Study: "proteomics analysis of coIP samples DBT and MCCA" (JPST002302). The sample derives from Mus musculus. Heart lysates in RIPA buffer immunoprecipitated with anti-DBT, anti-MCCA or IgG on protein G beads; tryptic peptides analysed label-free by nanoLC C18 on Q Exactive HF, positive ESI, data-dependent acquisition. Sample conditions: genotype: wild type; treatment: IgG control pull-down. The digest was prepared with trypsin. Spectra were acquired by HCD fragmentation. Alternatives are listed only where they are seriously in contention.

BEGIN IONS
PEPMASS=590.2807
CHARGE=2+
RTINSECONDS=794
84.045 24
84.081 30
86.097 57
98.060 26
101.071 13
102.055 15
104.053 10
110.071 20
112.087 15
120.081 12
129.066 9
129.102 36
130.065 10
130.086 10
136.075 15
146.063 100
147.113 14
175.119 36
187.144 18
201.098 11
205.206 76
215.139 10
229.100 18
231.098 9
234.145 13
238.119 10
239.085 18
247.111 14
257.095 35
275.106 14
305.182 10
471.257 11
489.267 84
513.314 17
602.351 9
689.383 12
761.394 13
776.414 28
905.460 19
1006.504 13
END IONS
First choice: [Delta:H(2)C(2)]-M[Oxidation]TESSLPSASK (confidence 90%)
Precursor error: -1.7 ppm
Explained intensity: 62%
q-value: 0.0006
Protein: Myosin-11 (Myh11, O08638)
Position in protein: 634-644
Organism: Mus musculus
Measured neutral mass: 1178.547 Da
Annotated peaks: 146.063 -> a1+ | 489.267 -> y5+ | 86.097 -> L/I immonium | 129.102 -> y1-H2O+ | 257.095 -> b2-H2O+ | 84.081 -> K-NH3 immonium | 776.414 -> y8+ | 84.045 -> E-H2O immonium | 905.460 -> y9+ | 102.055 -> E immonium | 275.106 -> b2+ | 147.113 -> y1+ | 247.111 -> a2+ | 234.145 -> y2+ | 1006.504 -> y10+ | 689.383 -> y7+ | 471.257 -> y5-H2O+ | 130.086 -> y1-NH3+ | 104.053 -> M immonium | 305.182 -> y3+ | 602.351 -> y6+ | 231.098 -> internal-TE